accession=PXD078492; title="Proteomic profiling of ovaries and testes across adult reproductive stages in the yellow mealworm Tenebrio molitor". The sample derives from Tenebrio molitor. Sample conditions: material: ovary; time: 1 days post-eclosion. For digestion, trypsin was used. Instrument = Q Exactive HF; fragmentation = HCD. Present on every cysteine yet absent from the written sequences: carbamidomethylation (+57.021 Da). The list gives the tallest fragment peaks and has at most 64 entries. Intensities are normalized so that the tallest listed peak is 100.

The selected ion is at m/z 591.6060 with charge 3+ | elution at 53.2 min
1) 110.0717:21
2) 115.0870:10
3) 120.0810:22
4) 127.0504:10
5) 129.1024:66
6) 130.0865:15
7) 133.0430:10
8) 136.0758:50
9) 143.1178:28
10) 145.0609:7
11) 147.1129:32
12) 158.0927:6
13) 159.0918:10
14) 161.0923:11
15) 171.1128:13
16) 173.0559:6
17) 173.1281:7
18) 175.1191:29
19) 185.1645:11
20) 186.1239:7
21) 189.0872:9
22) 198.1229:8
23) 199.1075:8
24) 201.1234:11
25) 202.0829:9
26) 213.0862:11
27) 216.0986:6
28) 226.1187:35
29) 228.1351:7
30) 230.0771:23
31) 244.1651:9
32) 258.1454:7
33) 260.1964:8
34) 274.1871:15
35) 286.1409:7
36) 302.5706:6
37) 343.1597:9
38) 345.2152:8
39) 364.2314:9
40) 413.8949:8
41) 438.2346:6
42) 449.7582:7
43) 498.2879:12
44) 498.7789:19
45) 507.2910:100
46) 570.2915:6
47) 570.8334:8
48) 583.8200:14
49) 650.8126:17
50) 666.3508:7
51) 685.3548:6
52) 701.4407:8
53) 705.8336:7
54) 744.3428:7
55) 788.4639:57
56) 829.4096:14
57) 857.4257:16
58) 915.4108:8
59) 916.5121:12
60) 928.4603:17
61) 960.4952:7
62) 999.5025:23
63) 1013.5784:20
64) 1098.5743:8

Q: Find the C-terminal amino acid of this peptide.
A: It is lysine (K).

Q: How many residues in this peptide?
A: The peptide is 18 residues long.

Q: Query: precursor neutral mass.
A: That works out to 1771.796 Da: (m/z − 1.00728) × 3.

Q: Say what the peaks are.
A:
ion	m/z
y1 +K	147.1129
y3 +PT	345.2152
y8	857.4257
y9 +A	928.4603
y10 +A	999.5025
y11 +V	1098.5743
y15 2+	744.3428
b2 +GD	173.0559
b3 +L	286.1409
b4 +G	343.1597
y1-H2O	129.1024
y1-NH3	130.0865
a2	145.0609
a3	258.1454
GDG internal	230.0771
immonium H	110.0717
immonium F	120.0810
immonium C(cam)	133.0430

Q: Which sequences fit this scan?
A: GDLGDGCVAAGGHFNPTK (confidence 99%)

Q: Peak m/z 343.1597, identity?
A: Ion: b4. m/z: 343.1597. Corresponds to the first 4 residues (GDLG), charge 1+.